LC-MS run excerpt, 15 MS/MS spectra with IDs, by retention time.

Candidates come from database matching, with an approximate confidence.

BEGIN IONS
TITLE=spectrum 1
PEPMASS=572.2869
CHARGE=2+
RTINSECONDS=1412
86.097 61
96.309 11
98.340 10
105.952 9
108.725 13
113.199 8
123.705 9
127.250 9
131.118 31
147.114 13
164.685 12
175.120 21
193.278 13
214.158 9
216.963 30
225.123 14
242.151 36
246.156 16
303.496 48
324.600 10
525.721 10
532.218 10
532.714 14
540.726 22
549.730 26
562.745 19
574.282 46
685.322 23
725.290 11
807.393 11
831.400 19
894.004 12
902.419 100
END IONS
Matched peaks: y1 (147.114); y5 (574.282); y7 (831.400); y8 (902.419); b2 (242.151); y6-NH3 (685.322); b2-NH3 (225.123); a2 (214.158); imm L/I (86.097)
Match: LQAEQPDQSK
Match probability: 0.90

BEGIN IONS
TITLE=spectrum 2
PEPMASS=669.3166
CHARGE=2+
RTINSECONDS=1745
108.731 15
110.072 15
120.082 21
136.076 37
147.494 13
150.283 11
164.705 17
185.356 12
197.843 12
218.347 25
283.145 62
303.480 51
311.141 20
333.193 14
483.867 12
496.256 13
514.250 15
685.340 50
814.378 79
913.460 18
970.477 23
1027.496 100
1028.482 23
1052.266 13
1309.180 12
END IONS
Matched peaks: y7 (685.340); y8 (814.378); y9 (913.460); y10 (970.477); y11 (1027.496); y11(2+) (514.250); b2 (311.141); a2 (283.145); imm H (110.072); imm F (120.082); imm Y (136.076)
Match: YFGGVEGGATHSR
Match probability: 0.90

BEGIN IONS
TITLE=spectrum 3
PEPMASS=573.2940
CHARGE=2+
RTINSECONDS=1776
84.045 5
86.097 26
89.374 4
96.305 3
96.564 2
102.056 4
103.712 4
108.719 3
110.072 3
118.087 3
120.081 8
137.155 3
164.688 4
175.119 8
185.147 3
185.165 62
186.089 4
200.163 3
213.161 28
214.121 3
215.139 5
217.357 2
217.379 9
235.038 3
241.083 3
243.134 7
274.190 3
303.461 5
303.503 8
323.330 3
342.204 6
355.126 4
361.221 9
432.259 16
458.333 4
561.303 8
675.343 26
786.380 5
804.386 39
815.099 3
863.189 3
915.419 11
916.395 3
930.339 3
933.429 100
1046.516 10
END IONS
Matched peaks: y1 (175.119); y2 (274.190); y3 (361.221); y4 (432.259); y5 (561.303); y6 (675.343); y7 (804.386); y8 (933.429); y9 (1046.516); b2 (213.161); b3 (342.204); y7-H2O (786.380); y8-H2O (915.419); y8-NH3 (916.395); a2 (185.165); internal LE-CO (215.139); internal LE (243.134); imm E-H2O (84.045); imm L/I (86.097); imm E (102.056)
Match: VLEENEASVR
Match probability: 0.99

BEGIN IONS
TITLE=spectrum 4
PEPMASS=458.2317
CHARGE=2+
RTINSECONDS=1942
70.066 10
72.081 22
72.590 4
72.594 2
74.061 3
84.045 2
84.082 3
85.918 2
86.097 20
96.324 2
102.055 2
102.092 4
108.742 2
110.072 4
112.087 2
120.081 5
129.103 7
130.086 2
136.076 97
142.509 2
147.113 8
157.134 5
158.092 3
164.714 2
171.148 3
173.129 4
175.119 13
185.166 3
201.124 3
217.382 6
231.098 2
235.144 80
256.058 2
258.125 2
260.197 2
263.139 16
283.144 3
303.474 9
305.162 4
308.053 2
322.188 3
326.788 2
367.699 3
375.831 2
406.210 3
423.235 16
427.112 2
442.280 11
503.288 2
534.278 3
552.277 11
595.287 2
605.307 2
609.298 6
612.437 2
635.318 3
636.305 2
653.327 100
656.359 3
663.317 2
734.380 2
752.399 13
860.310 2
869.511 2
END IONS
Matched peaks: y1 (175.119); y2 (322.188); y3 (423.235); y4 (552.277); y5 (653.327); y6 (752.399); b2 (263.139); y1-NH3 (158.092); y2-NH3 (305.162); y3-NH3 (406.210); y5-H2O (635.318); y5-NH3 (636.305); y6-H2O (734.380); y6-H2O(2+) (367.699); a2 (235.144); internal VT-CO (173.129); internal VT (201.124); internal TE (231.098); imm V (72.081); imm T (74.061); imm E-H2O (84.045); imm E (102.055); imm R-NH3 (112.087); imm F (120.081); imm Y (136.076)
Match: YVTETFR
Match probability: 0.99

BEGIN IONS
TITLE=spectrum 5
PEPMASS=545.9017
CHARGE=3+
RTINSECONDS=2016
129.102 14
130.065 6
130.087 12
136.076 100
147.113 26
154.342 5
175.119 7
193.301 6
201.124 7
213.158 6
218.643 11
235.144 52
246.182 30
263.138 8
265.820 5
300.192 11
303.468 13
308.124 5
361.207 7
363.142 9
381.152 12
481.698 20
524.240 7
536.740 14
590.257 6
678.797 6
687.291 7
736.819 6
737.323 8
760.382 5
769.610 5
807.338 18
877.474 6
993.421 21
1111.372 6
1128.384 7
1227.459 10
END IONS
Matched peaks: y1 (147.113); y2 (246.182); y3 (361.207); y7 (807.338); y8 (993.421); y11(2+) (687.291); y12(2+) (736.819); b2 (263.138); y1-H2O (129.102); y1-NH3 (130.087); a2 (235.144); internal ENH-H2O (363.142); internal ENH (381.152); imm Y (136.076); y12(2+) iso1 (737.323)
Match: YVENHWTDDDDVK
Match probability: 0.99

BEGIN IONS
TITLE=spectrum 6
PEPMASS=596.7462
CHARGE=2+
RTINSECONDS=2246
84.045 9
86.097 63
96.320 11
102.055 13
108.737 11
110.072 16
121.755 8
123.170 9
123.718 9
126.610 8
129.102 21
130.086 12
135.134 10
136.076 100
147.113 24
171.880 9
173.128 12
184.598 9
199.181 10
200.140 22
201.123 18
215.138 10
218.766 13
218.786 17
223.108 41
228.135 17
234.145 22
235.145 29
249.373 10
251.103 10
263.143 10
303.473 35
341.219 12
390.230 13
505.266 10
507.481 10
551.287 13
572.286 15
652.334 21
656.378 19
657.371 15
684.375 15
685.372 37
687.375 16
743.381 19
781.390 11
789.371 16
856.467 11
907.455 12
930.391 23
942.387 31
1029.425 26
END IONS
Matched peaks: y1 (147.113); y2 (234.145); y4 (390.230); y5 (505.266); y6 (652.334); y8 (942.387); y9 (1029.425); b2 (251.103); y1-H2O (129.102); y1-NH3 (130.086); a2 (223.108); imm E-H2O (84.045); imm E (102.055); imm Y (136.076)
Match: YSC[+58.0055]EFDGVSK
Match probability: 0.90

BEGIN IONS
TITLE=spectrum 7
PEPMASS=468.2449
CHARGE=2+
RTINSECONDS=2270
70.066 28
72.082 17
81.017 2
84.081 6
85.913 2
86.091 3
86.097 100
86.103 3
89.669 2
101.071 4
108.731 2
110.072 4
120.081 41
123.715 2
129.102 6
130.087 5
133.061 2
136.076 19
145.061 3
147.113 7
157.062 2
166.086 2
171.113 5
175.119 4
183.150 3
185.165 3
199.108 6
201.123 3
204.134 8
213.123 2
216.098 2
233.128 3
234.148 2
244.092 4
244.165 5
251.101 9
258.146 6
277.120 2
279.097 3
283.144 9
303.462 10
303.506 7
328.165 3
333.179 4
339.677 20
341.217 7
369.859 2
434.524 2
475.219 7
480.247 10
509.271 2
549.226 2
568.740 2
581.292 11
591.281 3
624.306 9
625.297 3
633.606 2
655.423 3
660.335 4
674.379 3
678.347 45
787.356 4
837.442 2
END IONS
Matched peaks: y1 (147.113); y2 (204.134); y3 (333.179); y4 (480.247); y5 (581.292); y6 (678.347); y6(2+) (339.677); b2 (145.061); b3 (258.146); y1-H2O (129.102); y1-NH3 (130.087); y6-H2O (660.335); internal GL (171.113); internal PT (199.108); internal FE (277.120); internal PTFE (475.219); imm P (70.066); imm K-NH3 (84.081); imm L/I (86.097); imm F (120.081)
Match: SGLPTFEGK
Match probability: 0.99

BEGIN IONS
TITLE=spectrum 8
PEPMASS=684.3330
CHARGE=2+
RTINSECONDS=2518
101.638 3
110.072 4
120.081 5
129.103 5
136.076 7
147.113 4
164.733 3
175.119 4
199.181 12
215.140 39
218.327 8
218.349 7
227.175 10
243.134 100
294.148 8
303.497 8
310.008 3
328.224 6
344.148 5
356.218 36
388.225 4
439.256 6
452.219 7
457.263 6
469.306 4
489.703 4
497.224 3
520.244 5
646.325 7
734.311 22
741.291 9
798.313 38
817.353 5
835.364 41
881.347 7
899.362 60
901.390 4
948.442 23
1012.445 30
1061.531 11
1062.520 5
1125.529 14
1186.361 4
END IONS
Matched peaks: y1 (147.113); y2 (294.148); y4 (452.219); y7 (741.291); y8 (798.313); y9 (899.362); y10 (1012.445); y11 (1125.529); b2 (243.134); b3 (356.218); b4 (469.306); y1-H2O (129.103); y8-CH4SO (734.311); y9-CH4SO (835.364); y9-H2O (881.347); y10-CH4SO (948.442); y11-CH4SO (1061.531); a2 (215.140); a3 (328.224); internal IL-CO (199.181); internal IL (227.175); internal EILT (457.263)
Match: LEILTGGC[+58.0055]AGTM[+15.9949]K
Match probability: 0.90

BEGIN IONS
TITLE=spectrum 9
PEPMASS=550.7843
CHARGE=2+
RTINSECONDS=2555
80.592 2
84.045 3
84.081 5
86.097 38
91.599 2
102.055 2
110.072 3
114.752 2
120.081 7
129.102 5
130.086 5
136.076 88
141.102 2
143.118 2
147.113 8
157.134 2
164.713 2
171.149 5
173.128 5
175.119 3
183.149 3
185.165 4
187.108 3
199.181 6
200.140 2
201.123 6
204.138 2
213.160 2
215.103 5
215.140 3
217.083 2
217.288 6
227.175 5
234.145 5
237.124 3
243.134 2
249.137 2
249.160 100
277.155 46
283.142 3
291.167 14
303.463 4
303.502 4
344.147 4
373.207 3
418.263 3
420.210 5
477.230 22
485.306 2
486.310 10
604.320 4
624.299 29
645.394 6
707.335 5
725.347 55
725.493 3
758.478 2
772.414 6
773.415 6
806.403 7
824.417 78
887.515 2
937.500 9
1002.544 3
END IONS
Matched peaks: y1 (147.113); y2 (234.145); y3 (291.167); y4 (420.210); y5 (477.230); y6 (624.299); y7 (725.347); y8 (824.417); y9 (937.500); b2 (277.155); y1-H2O (129.102); y1-NH3 (130.086); y7-H2O (707.335); y8-H2O (806.403); a2 (249.160); internal VT-CO (173.128); internal LV-CO (185.165); internal VT (201.123); internal LV (213.160); imm E-H2O (84.045); imm K-NH3 (84.081); imm L/I (86.097); imm E (102.055); imm F (120.081); imm Y (136.076)
Match: YLVTFGEGSK
Match probability: 0.99
Probable co-eluting peptide: VDEIVQLASK, charge 2, m/z 551.31; its peaks: b2 (215.103); b3 (344.147); y4 (418.263); y6 (645.394); y7 (758.478); y8 (887.515); y9 (1002.544)

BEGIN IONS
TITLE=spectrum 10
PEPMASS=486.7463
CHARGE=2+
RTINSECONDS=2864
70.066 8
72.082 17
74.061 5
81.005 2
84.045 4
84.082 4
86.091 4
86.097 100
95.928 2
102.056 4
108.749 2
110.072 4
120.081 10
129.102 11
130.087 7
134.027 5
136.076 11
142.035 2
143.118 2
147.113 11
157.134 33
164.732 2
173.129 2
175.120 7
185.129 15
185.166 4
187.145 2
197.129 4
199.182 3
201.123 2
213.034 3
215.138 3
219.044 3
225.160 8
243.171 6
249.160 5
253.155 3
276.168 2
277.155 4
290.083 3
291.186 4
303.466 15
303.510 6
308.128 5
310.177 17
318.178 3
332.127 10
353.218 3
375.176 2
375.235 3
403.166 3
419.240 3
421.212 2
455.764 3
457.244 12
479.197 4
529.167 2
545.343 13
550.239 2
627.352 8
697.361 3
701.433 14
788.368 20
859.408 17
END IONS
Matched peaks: y1 (147.113); y2 (310.177); y3 (457.244); y5 (627.352); y6 (788.368); y7 (859.408); b2 (185.129); b4 (403.166); y1-H2O (129.102); y1-NH3 (130.087); y4-NH3(2+) (277.155); a2 (157.134); internal C[+58.0055]G (219.044); internal AC[+58.0055]G (290.083); internal C[+58.0055]GL (332.127); internal C[+58.0055]GLF (479.197); imm K-NH3 (84.082); imm L/I (86.097); imm F (120.081); imm Y (136.076)
Match: LAC[+58.0055]GLFYK
Match probability: 0.90

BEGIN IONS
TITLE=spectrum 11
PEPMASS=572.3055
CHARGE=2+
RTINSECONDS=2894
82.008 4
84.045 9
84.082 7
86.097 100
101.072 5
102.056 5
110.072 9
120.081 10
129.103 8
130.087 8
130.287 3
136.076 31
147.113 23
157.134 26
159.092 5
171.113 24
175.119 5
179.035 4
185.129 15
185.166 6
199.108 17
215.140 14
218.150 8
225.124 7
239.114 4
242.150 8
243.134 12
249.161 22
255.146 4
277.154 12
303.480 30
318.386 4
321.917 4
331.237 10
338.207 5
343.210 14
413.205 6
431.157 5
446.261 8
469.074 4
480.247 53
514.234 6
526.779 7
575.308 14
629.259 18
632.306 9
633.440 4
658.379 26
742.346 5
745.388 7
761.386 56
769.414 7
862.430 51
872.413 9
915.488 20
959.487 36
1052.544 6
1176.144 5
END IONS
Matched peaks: y1 (147.113); y2 (218.150); y3 (331.237); y4 (446.261); y5 (575.308); y6 (761.386); y7 (862.430); y8 (959.487); y8(2+) (480.247); b2 (185.129); y1-H2O (129.103); y1-NH3 (130.087); a2 (157.134); internal PT-CO (171.113); internal PT (199.108); internal WED (431.157); internal PTWE (514.234); internal PTWED (629.259); internal PTWEDL (742.346); imm E-H2O (84.045); imm K-NH3 (84.082); imm L/I (86.097); imm E (102.056); imm W (159.092)
Match: LAPTWEDLAK
Match probability: 0.99
Probable co-eluting peptide: IYVLATHGLLSSDAPR, charge 3, m/z 571.65; its peaks: y1 (175.119); b2 (277.154); y3 (343.210); y6 (632.306); y7 (745.388); y9 (915.488)

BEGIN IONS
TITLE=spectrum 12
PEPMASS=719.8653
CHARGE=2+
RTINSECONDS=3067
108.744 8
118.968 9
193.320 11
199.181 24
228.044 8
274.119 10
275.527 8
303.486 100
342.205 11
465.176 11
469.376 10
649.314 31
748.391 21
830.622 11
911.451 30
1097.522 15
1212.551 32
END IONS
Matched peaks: y6 (649.314); y7 (748.391); y8 (911.451); y9 (1097.522); y10 (1212.551); b3 (342.205); a2 (199.181); internal DWY (465.176)
Match: ILDWYVANTDTK
Match probability: 0.90

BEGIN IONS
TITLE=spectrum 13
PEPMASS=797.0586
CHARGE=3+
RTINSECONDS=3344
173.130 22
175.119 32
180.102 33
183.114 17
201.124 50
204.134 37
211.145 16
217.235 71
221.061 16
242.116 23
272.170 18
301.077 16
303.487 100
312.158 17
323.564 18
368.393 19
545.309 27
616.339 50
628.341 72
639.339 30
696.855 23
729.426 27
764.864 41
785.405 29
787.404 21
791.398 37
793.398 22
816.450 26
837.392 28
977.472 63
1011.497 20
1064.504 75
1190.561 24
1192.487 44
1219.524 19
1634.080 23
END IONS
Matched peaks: y2 (204.134); y5 (545.309); y6 (616.339); y7 (729.426); y8 (816.450); y9 (977.472); y10 (1064.504); b2 (201.124); b7 (785.405); b2-H2O (183.114); b3-H2O (312.158); b6-NH3 (639.339); a2 (173.130)
Match: VTELNVEPDGTGLSC[+58.0055]SLANNIGK
Match probability: 0.90

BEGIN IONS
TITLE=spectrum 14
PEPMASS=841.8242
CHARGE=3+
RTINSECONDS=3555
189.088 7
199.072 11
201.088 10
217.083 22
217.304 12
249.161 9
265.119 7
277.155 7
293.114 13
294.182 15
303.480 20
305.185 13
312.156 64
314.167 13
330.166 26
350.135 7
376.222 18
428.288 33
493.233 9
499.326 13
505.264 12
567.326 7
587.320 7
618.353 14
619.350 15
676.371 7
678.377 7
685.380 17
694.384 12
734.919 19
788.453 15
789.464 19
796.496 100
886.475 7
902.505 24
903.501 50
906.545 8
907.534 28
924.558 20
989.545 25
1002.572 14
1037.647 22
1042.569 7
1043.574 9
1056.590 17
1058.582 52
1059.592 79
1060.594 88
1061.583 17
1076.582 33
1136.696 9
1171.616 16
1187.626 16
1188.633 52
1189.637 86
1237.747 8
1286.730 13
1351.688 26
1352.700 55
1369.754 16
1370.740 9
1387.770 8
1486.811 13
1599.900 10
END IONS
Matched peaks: y4 (428.288); y5 (499.326); y8 (796.496); y9 (924.558); y10 (1037.647); y11 (1136.696); y12 (1237.747); b2 (201.088); b3 (314.167); b5 (567.326); b9 (989.545); b10 (1076.582); b11(2+) (587.320); b12 (1286.730); b13 (1387.770); b13(2+) (694.384); b14 (1486.811); b15 (1599.900); y9-H2O (906.545); y9-NH3 (907.534); b10-H2O (1058.582); b13-H2O (1369.754); b13-NH3 (1370.740); b13-H2O(2+) (685.380); b14-H2O(2+) (734.919)
Match: EALPRPPIDSPLTVIQPTVAPALK
Match probability: 0.99
Probable co-eluting peptide: DTLYEGVNGLLEASAK, charge 2, m/z 840.43; its peaks: b2 (217.083); y3 (305.185); b3 (330.166); y4 (376.222); b4 (493.233); y5 (505.264); y6 (618.353); y8 (788.453); y12 (1187.626)

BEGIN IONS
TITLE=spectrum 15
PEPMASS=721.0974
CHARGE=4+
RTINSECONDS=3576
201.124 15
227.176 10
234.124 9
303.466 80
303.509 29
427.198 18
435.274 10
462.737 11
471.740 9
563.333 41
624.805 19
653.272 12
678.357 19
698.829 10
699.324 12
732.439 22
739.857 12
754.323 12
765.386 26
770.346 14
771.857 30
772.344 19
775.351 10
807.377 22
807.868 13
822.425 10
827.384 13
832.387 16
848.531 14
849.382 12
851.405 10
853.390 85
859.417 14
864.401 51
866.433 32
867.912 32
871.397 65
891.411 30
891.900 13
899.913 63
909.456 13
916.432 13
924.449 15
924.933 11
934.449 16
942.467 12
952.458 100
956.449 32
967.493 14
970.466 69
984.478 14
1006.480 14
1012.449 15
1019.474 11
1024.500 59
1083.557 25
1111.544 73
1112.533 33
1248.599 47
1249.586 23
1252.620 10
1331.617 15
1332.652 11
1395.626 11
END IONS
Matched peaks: y3 (435.274); y4 (563.333); y5 (678.357); y6 (765.386); y7 (866.433); y8 (967.493); y9 (1024.500); y10 (1111.544); y11 (1248.599); y11(2+) (624.805); y12 (1395.626); y13(2+) (771.857); y14(2+) (807.377); y15(2+) (864.401); y16(2+) (899.913); y17(2+) (956.449); b6 (699.324); b7 (770.346); b8 (871.397); b9 (970.466); b10 (1083.557); y9-H2O (1006.480); y13-CH4SO(2+) (739.857); y16-CH4SO(2+) (867.912); y16-NH3(2+) (891.411); b8-H2O (853.390); b8-H2O(2+) (427.198); b9-H2O (952.458); a9 (942.467); internal SI (201.124)
Match: VSIC[+58.0055]HTATVIANAFM[+15.9949]HSGTTSDQFLR
Match probability: 0.90

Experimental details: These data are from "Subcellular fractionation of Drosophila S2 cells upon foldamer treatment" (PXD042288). Source organism: Drosophila melanogaster. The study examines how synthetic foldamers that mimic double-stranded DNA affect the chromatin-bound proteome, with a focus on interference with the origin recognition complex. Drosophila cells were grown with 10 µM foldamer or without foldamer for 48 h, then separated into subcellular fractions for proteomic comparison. Sample details: material: cultured cells; medium: Schneider's Drosophila medium; time: 48 h. The peptides come from proteins digested with trypsin. Fragmentation was carried out by HCD, with Q Exactive HF as the instrument.